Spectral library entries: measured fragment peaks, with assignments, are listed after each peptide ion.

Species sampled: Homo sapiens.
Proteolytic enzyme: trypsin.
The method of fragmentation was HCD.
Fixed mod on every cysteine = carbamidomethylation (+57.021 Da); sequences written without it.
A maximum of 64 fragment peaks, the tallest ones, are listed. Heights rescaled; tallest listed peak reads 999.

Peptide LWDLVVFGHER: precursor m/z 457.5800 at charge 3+
110.072	38	imm. H
113.108	35	?
120.082	267	imm. F
129.053	27	?
130.066	57	?
132.082	104	?
141.104	547	?
159.093	262	imm. W
170.061	33	?
171.151	118	int. VV-CO
175.121	197	y1
185.166	49	int. LV-CO
187.088	138	?
199.146	41	int. VV
201.125	372	int. DL-CO
213.162	55	int. LV
217.137	36	?
219.152	30	int. VF-CO
229.120	469	int. DL
231.021	33	?
247.147	38	int. VF
255.021	39	?
272.179	330	a2
285.090	141	?
294.953	31	?
300.175	138	b2
302.117	288	int. WD
304.164	97	y2
313.021	29	?
323.161	94	y5++
325.218	31	?
328.190	342	int. DLV
364.238	86	?
372.695	93	y6++
376.902	49	?
385.044	95	?
398.175	34	?
406.883	36	?
406.930	47	?
414.209	28	?
415.202	265	b3
422.234	49	y7++
427.258	28	int. DLVV
435.275	207	?
441.224	48	y3
498.247	511	y4
512.311	29	?
514.270	29	int. WDLV
534.344	54	?
563.795	29	?
620.813	39	y10-NH3++
628.294	47	y5-NH3
645.316	999	y5
670.453	32	?
681.410	47	?
688.419	55	?
727.366	32	y6-NH3
744.386	940	y6
843.455	350	y7
956.537	150	y8
1071.549	38	?
1072.559	80	?
1257.371	37	?
1287.259	33	?
Probability: 0.90

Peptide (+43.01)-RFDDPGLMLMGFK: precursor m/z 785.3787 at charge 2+
101.071	80	?
102.055	54	?
104.053	187	imm. M
110.071	44	?
120.081	398	imm. F
129.102	376	y1-H2O
130.086	143	y1-NH3
136.075	104	?
147.112	354	y1
175.118	65	?
185.128	40	?
197.128	33	?
199.180	32	?
200.117	42	b1
201.123	51	?
216.133	46	?
242.149	48	?
245.132	40	int. LM
258.107	32	?
294.180	206	y2
302.154	37	int. GLM
351.202	319	y3
422.703	41	b7++
445.180	48	b3-NH3
462.207	160	b3
482.241	259	y4
488.220	122	b8++
505.248	38	?
519.788	36	?
534.228	119	?
544.762	88	b9++
560.208	307	b4-NH3
577.235	999	b4
595.326	116	y5
613.241	39	?
638.274	63	?
726.365	86	y6
731.302	41	b6
751.360	77	?
755.364	49	?
763.875	372	?
776.866	918	prec-NH3++
782.412	41	?
844.392	165	b7
847.423	36	?
856.486	180	?
871.526	59	?
879.420	37	?
958.401	48	b8-NH3
958.591	67	?
975.432	213	b8
993.523	776	y9
1008.459	60	?
1060.524	47	a9
1071.481	31	b9-NH3
1088.520	133	b9
1108.557	74	y10
1191.554	39	a10
1202.525	39	b10-NH3
1219.553	89	b10
1259.562	53	b11-NH3
1260.547	33	?
1276.575	128	b11
1423.651	50	b12
Probability: 0.99

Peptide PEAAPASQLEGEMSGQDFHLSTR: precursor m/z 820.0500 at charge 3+
120.081	105	imm. F
130.858	62	?
136.075	231	?
137.714	66	?
141.102	123	int. AP-CO
169.097	148	int. AP
169.178	78	?
173.264	81	?
175.118	175	y1
199.107	567	a2
201.086	76	int. EA
207.112	142	?
227.103	797	b2
255.146	95	?
268.162	109	?
298.138	999	b3
363.197	250	y3
369.177	451	b4
433.991	230	?
446.242	165	?
461.225	110	?
476.278	215	y4
530.751	135	?
613.345	244	y5
684.990	122	?
760.406	594	y6
761.260	122	?
875.437	176	y7
940.417	158	?
1045.480	605	y19++
1060.501	401	y9
1147.545	486	y10
1279.580	184	?
1464.653	211	y13
1600.832	151	?
Probability: 0.99

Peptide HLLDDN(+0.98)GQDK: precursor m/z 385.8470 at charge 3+
102.055	57	?
110.072	392	imm. H
120.081	43	?
127.050	40	?
129.102	339	y1-H2O
130.065	49	?
130.086	180	y1-NH3
136.076	235	?
138.066	49	?
145.060	49	int. N(+0.98)G-CO
147.113	282	y1
150.018	73	?
168.623	172	?
173.055	47	int. N(+0.98)G
175.119	120	?
178.133	61	?
183.112	40	?
185.055	85	?
186.087	45	int. GQ
187.107	54	?
201.123	212	?
207.087	69	?
215.600	67	y4-NH3++
223.155	540	a2
226.082	36	?
226.119	95	?
231.061	88	int. DD
238.081	38	?
244.092	46	int. QD
244.129	83	y2-H2O
251.150	999	b2
262.139	377	y2
264.108	49	?
273.116	44	y5-NH3++
281.628	50	y5++
286.118	36	?
290.147	82	?
301.114	51	int. N(+0.98)GQ
314.113	40	?
314.147	94	?
346.223	576	b3-H2O
364.234	367	b3
372.188	109	y3-H2O
373.171	299	y3-NH3
377.165	55	?
390.198	74	y3
403.230	103	?
412.181	45	?
430.193	152	y4-NH3
447.219	927	y4
479.261	662	b4
516.243	77	?
527.208	48	?
540.228	43	?
541.234	81	?
544.235	71	y5-H2O
545.221	76	y5-NH3
562.246	402	y5
566.291	51	a5
576.278	74	b5-H2O
594.288	167	b5
659.262	51	y6-H2O
677.274	62	y6
691.297	56	b6-H2O
Probability: 0.99